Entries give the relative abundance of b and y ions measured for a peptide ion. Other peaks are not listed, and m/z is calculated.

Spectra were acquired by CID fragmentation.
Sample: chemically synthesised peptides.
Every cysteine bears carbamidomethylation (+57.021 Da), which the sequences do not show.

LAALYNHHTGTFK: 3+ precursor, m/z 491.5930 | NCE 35
185.128 = 900 "b2";
256.166 = 300 "b3";
369.250 = 100 "b4";
471.233 = 200 "y8 2+";
553.298 = 1600 "y5";
609.307 = 1300 "y10 2+";
644.825 = 10000 "y11 2+";
663.833 = 100 "b12 2+";
680.344 = 2100 "y12 2+"

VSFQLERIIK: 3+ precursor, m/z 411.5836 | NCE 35
187.108 = 1400 "b2";
329.716 = 200 "y5 2+";
386.258 = 300 "y6 2+";
450.287 = 1000 "y7 2+";
523.821 = 10000 "y8 2+";
567.338 = 8999 "y9 2+"

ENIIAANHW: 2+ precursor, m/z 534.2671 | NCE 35
205.097 = 8301 "y1";
244.093 = 1000 "b2";
342.156 = 800 "y2";
356.182 = 300 "y6 2+";
357.177 = 1600 "b3";
412.724 = 400 "y7 2+";
432.222 = 600 "b8 2+";
456.199 = 2700 "y3";
470.261 = 1200 "b4";
527.236 = 3999 "y4";
541.298 = 100 "b5";
598.273 = 10000 "y5";
612.335 = 500 "b6";
711.357 = 4900 "y6";
824.441 = 800 "y7";
863.437 = 5698 "b8"

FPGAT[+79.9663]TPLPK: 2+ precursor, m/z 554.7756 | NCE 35
244.166 = 6054 "y2";
245.128 = 3159 "b2";
302.150 = 790 "b3";
357.250 = 790 "y3";
373.187 = 1316 "b4";
432.715 = 10000 "y8 2+";
454.302 = 3949 "y4";
655.249 = 790 "b6";
736.364 = 790 "y6";
807.401 = 263 "y7";
864.423 = 6581 "y8";
865.386 = 6317 "b8";
961.475 = 527 "y9";
962.438 = 527 "b9"

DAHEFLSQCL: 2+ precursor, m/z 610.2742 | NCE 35
292.133 = 3899 "y2";
324.130 = 100 "b3";
420.191 = 900 "y3";
453.173 = 300 "b4";
464.712 = 600 "b8 2+";
507.223 = 4099 "y4";
517.242 = 100 "y8 2+";
544.727 = 10000 "b9 2+";
552.761 = 200 "y9 2+";
600.241 = 1500 "b5";
620.307 = 500 "y5";
713.325 = 6699 "b6";
767.376 = 200 "y6";
800.357 = 2000 "b7";
896.418 = 200 "y7";
928.416 = 4600 "b8";
1088.447 = 700 "b9"

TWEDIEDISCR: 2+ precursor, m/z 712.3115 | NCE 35
288.134 = 4299 "b2";
335.150 = 1500 "y2";
417.177 = 1400 "b3";
422.182 = 8799 "y3";
446.713 = 100 "y7 2+";
532.204 = 2000 "b4";
535.266 = 2100 "y4";
568.748 = 200 "y9 2+";
645.288 = 3101 "b5";
650.293 = 5000 "y5";
661.788 = 900 "y10 2+";
774.330 = 1801 "b6";
779.335 = 9902 "y6";
889.357 = 1500 "b7";
892.419 = 2300 "y7";
1002.441 = 3601 "b8";
1007.446 = 5698 "y8";
1089.474 = 800 "b9";
1136.489 = 10000 "y9";
1249.504 = 300 "b10"

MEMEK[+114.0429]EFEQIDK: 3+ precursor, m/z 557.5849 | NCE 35
188.116 = 300 "y3 2+";
261.090 = 1500 "b2";
262.140 = 600 "y2";
375.224 = 400 "y3";
382.159 = 200 "b5 2+";
390.200 = 600 "y6 2+";
392.131 = 300 "b3";
446.681 = 400 "b6 2+";
503.282 = 1100 "y4";
520.215 = 700 "b7 2+";
521.173 = 800 "b4";
575.791 = 1200 "y8 2+";
584.736 = 300 "b8 2+";
632.325 = 2100 "y5";
640.312 = 600 "y9 2+";
648.765 = 500 "b9 2+";
705.307 = 100 "b10 2+";
705.832 = 10000 "y10 2+";
763.311 = 800 "b5";
770.353 = 2000 "y11 2+";
779.393 = 2100 "y6";
892.354 = 400 "b6";
908.436 = 600 "y7"